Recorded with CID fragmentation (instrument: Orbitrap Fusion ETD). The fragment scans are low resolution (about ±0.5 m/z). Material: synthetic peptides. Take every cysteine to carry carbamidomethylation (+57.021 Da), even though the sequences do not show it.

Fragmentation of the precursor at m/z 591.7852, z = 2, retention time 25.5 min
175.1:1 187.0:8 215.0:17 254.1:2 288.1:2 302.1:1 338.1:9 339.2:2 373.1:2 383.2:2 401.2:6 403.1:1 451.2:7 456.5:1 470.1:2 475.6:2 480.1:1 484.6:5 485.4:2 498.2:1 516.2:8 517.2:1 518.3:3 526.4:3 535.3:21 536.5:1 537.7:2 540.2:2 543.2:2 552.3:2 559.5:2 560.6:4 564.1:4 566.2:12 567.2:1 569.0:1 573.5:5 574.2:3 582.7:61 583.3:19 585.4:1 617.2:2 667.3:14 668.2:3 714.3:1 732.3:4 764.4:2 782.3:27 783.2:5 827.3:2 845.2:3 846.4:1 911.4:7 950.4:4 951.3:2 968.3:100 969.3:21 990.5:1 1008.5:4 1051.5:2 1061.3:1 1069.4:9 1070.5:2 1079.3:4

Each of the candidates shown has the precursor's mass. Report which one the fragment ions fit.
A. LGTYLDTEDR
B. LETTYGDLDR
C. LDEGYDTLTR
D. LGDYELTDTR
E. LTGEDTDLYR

It's E: LTGEDTDLYR.

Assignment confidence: 99%
Fragment annotation: y2 338.1, y3 451.2, y4 566.2, y5 667.3, y6 782.3, y7 911.4, y8 968.3, y8 2+ 484.6, y9 1069.4, y9 2+ 535.3, b2 215.0, b4 401.2, b5 516.2, b6 617.2, b7 732.3, b8 845.2, b9 1008.5, y8-H2O 950.4, b3-H2O 254.1, b4-H2O 383.2, b8-H2O 827.3, a2 187.0, a4 373.1, parent-H2O 2+ 582.7, b5 13C 517.2, y4 13C 567.2, y5 13C 668.2, y6 13C 783.2, y8 13C 969.3, y9 13C 1070.5